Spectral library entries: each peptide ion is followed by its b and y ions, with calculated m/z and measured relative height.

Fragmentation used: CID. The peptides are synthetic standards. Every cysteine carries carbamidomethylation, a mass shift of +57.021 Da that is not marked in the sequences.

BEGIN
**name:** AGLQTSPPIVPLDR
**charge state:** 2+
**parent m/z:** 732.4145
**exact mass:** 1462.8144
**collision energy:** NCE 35
ProductMz  INTENSITY  label
242.15     0.03       b3
290.15     0.01       y2
370.21     0.04       b4
403.23     0.01       y3
405.25     0.01       y7^2
471.26     0.05       b5
497.29     0.01       y9^2
500.28     0.60       y4
547.81     0.01       y10^2
558.29     0.28       b6
599.35     0.12       y5
611.84     0.08       y11^2
655.34     0.01       b7
668.39     0.05       y12^2
712.44     0.01       y6
752.39     0.01       b8
809.49     0.04       y7
865.48     0.06       b9
906.54     1.00       y8
964.55     0.37       b10
993.57     0.22       y9
1061.60    0.01       b11
1094.62    0.13       y10
1174.68    0.01       b12
1222.68    0.01       y11
1289.71    0.03       b13
1335.76    0.01       y12
END

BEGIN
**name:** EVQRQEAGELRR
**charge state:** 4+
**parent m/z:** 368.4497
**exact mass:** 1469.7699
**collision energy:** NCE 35
ProductMz  INTENSITY  label
166.11     0.01       y2^2
175.12     0.03       y1
210.79     0.07       y5^3
222.66     0.19       y3^2
229.12     0.01       b2
234.47     0.01       y6^3
277.49     0.01       y7^3
287.18     0.01       y4^2
315.69     0.12       y5^2
320.17     0.01       y8^3
321.17     0.01       b5^2
331.22     0.01       y2
351.21     1.00       y6^2
357.18     0.01       b3
372.21     0.24       y9^3
385.69     0.01       b6^2
414.89     0.14       y10^3
415.73     0.23       y7^2
421.21     0.01       b7^2
432.89     0.01       b11^3
444.30     0.01       y3
447.92     0.01       y11^3
449.72     0.01       b8^2
479.76     0.08       y8^2
513.28     0.01       b4
514.24     0.01       b9^2
570.79     0.01       b10^2
630.37     0.01       y5
641.34     0.01       b5
671.37     0.01       y11^2
701.41     0.01       y6
898.44     0.01       b8
1027.48    0.01       b9
END

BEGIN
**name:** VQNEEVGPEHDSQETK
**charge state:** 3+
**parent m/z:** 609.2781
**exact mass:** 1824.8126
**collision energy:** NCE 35
ProductMz  INTENSITY  label
189.11     0.01       y3^2
228.13     0.07       b2
248.16     0.02       y2
253.13     0.01       y4^2
342.18     0.01       b3
354.16     0.01       y6^2
377.20     0.01       y3
422.69     0.01       y7^2
471.22     0.01       b4
487.21     0.01       y8^2
505.26     0.01       y4
535.74     0.03       y9^2
560.26     0.01       b10^2
564.25     0.16       y10^2
592.29     0.04       y5
600.26     0.04       b5
613.79     0.01       y11^2
617.77     0.01       b11^2
678.31     0.07       y12^2
699.33     0.02       b6
707.32     0.01       y6
742.83     0.08       y13^2
756.35     0.01       b7
789.84     0.02       b14^2
799.85     1.00       y14^2
840.36     0.01       b15^2
844.38     0.01       y7
853.41     0.01       b8
863.88     0.05       y15^2
973.42     0.01       y8
982.45     0.01       b9
1070.47    0.01       y9
1119.51    0.01       b10
1127.50    0.01       y10
1226.56    0.01       y11
1321.57    0.01       b12
1355.61    0.01       y12
END

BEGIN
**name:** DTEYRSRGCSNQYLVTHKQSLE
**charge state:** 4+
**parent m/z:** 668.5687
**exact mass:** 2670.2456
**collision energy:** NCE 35
ProductMz  INTENSITY  label
217.08     0.01       b2
261.14     0.01       y2
281.48     0.01       y7^3
303.48     0.01       b7^3
333.15     0.01       b5^2
346.12     0.01       b3
348.18     0.01       y3
352.20     0.01       y9^3
371.20     0.05       y6^2
404.84     0.01       b10^3
406.56     0.01       y10^3
421.72     0.06       y7^2
449.24     0.01       y11^3
454.71     0.02       b7^2
471.26     0.04       y8^2
476.24     0.01       y4
483.23     0.01       b8^2
485.54     0.10       b12^3
487.26     0.01       y12^3
509.19     0.01       b4
516.27     0.01       y13^3
527.80     0.02       y9^2
539.90     0.05       b13^3
563.24     0.02       b9^2
577.59     0.04       b14^3
588.62     0.01       y15^3
604.33     0.13       y5
609.33     0.02       y10^2
610.61     0.07       b15^3
644.30     0.06       b16^3
663.78     0.01       b11^2
673.36     0.01       y11^2
689.98     0.03       b17^3
727.81     0.78       b12^2
732.68     0.08       b18^3
741.39     0.15       y6
752.32     0.02       b6
773.90     0.01       y13^2
775.37     0.23       b19^3
804.38     0.23       b20^3
809.34     0.64       b13^2
842.44     1.00       y7
853.91     0.01       y14^2
865.88     0.54       b14^2
882.42     0.02       y15^2
908.42     0.04       b7
915.42     0.27       b15^2
941.51     0.12       y8
960.47     0.01       y16^2
965.94     0.13       b16^2
1034.47    0.05       b17^2
1054.59    0.03       y9
1098.52    0.01       b18^2
1125.47    0.01       b9
1212.51    0.01       b10
1217.65    0.01       y10
1326.55    0.01       b11
1454.61    0.01       b12
END

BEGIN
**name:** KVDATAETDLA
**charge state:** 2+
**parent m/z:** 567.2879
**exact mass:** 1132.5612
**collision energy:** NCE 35
ProductMz  INTENSITY  label
203.14     0.04       y2
228.17     0.01       b2
258.14     0.01       b5^2
318.17     0.02       y3
343.20     0.02       b3
358.18     0.01       b7^2
408.71     0.01       b8^2
414.23     0.08       b4
419.21     0.11       y4
466.22     0.19       b9^2
515.28     0.12       b5
522.76     1.00       b10^2
548.26     0.08       y5
586.32     0.09       b6
619.29     0.06       y6
715.36     0.18       b7
720.34     0.06       y7
791.38     0.02       y8
816.41     0.08       b8
906.41     0.03       y9
931.44     0.39       b9
1005.47    0.02       y10
1044.52    0.04       b10
END

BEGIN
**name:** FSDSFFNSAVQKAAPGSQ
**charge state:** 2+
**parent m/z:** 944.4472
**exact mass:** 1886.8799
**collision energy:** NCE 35
ProductMz  INTENSITY  label
291.13     0.01       y3
350.13     0.01       b3
388.18     0.56       y4
437.17     0.01       b4
443.24     0.01       y9^2
459.22     0.08       y5
478.76     0.01       y10^2
522.28     0.01       y11^2
530.26     0.01       y6
579.30     0.01       y12^2
584.24     0.01       b5
658.35     0.07       y7
715.34     0.01       b13^2
726.37     0.01       y14^2
731.30     0.01       b6
750.86     0.03       b14^2
786.41     0.08       y8
799.39     0.03       b15^2
827.40     0.02       y16^2
845.35     0.02       b7
870.91     0.01       y17^2
871.41     0.26       b17^2
885.48     0.08       y9
932.38     0.24       b8
956.52     0.57       y10
1003.42    0.03       b9
1043.55    0.05       y11
1102.48    0.04       b10
1157.59    0.05       y12
1230.54    0.04       b11
1304.66    0.05       y13
1358.64    0.03       b12
1429.67    0.09       b13
1451.73    0.01       y14
1500.71    1.00       b14
1538.76    0.01       y15
1597.76    0.01       b15
1654.79    0.01       b16
1741.82    0.01       b17
END

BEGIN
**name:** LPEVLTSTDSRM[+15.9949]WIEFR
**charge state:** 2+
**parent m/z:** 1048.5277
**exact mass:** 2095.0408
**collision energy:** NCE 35
ProductMz  INTENSITY  label
322.19     0.23       y2
340.19     0.02       b3
439.26     0.08       b4
451.23     0.07       y3
552.34     0.09       b5
564.31     0.07       y4
570.78     0.11       y8^2
628.30     0.04       y9^2
653.39     0.06       b6
673.83     0.03       b12^2
722.34     0.10       y11^2
740.42     0.04       b7
750.39     0.19       y5
766.87     0.01       b13^2
772.86     0.01       y12^2
823.42     0.09       b14^2
829.40     0.05       y13^2
841.47     0.06       b8
878.94     0.25       y14^2
887.94     0.13       b15^2
897.43     0.12       y6
943.46     0.21       y15^2
956.49     0.86       b9
961.47     0.13       b16^2
991.99     0.16       y16^2
1053.53    0.02       y7
1140.56    1.00       y8
1199.63    0.11       b11
1255.59    0.06       y9
1346.66    0.11       b12
1356.64    0.03       y10
1645.83    0.07       b14
1657.80    0.01       y13
1756.87    0.06       y14
1774.87    0.38       b15
1885.91    0.01       y15
1921.94    0.14       b16
END

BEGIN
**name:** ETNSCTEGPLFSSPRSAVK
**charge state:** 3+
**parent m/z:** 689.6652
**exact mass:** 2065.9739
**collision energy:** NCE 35
ProductMz  INTENSITY  label
231.10     0.01       b2
246.18     0.01       y2
317.22     0.01       y3
329.21     0.02       y6^2
345.14     0.01       b3
372.72     0.03       y7^2
404.25     0.01       y4
416.24     0.12       y8^2
432.17     0.02       b4
489.77     0.15       y9^2
546.31     0.04       y10^2
560.35     0.01       y5
592.20     0.02       b5
594.84     0.13       y11^2
623.35     0.84       y12^2
657.40     0.09       y6
693.25     0.01       b6
738.40     1.00       y14^2
744.44     0.02       y7
818.41     0.66       y15^2
822.29     0.02       b7
831.47     0.04       y8
832.37     0.03       b15^2
861.93     0.43       y16^2
875.89     0.02       b16^2
879.31     0.01       b8
911.41     0.02       b17^2
918.95     0.30       y17^2
960.94     0.01       b18^2
976.37     0.01       b9
978.54     0.02       y9
1089.45    0.01       b10
1091.62    0.01       y10
1188.67    0.01       y11
1236.52    0.01       b11
1245.69    0.01       y12
1323.55    0.01       b12
1374.74    0.01       y13
1410.58    0.01       b13
END

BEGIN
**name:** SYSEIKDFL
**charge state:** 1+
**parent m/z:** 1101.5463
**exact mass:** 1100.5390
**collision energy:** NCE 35
ProductMz  INTENSITY  label
338.13     0.01       b3
467.18     0.07       b4
522.29     0.24       y4
580.26     0.13       b5
635.38     0.12       y5
708.36     0.04       b6
764.42     0.04       y6
823.38     0.57       b7
851.45     0.10       y7
970.45     1.00       b8
1014.51    0.03       y8
END

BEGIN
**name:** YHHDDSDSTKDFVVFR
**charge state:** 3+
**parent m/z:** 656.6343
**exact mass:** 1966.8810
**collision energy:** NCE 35
ProductMz  INTENSITY  label
211.13     0.01       y3^2
277.11     0.01       b4^2
301.13     0.20       b2
322.19     0.01       y2
378.14     0.01       b6^2
421.26     0.03       y3
435.65     0.01       b7^2
438.19     0.02       b3
455.76     0.02       y7^2
479.17     0.01       b8^2
506.28     0.01       y8^2
520.32     0.03       y4
529.69     0.01       b9^2
549.80     0.11       y9^2
553.22     0.01       b4
593.74     0.01       b10^2
607.31     0.01       y10^2
650.83     0.09       y11^2
667.39     0.05       y5
668.24     0.04       b5
708.34     0.03       y12^2
724.79     0.01       b12^2
755.27     0.01       b6
765.86     0.13       y13^2
774.32     0.02       b13^2
782.42     0.09       y6
823.86     0.02       b14^2
834.39     1.00       y14^2
870.30     0.04       b7
897.39     0.01       b15^2
902.92     0.01       y15^2
910.51     0.01       y7
957.33     0.01       b8
1011.56    0.01       y8
1058.38    0.01       b9
1098.59    0.01       y9
1186.48    0.01       b10
1213.62    0.01       y10
1300.65    0.01       y11
1301.50    0.01       b11
1415.68    0.01       y12
1448.57    0.01       b12
END

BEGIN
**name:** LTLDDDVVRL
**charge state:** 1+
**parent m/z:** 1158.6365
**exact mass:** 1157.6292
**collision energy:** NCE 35
ProductMz  INTENSITY  label
328.22     0.01       b3
387.27     0.02       y3
443.25     0.01       b4
486.34     0.35       y4
558.28     0.02       b5
601.37     0.51       y5
673.30     0.01       b6
716.39     0.64       y6
772.37     0.02       b7
831.42     0.05       y7
871.44     0.01       b8
944.50     0.04       y8
1027.54    0.32       b9
1045.55    1.00       y9
END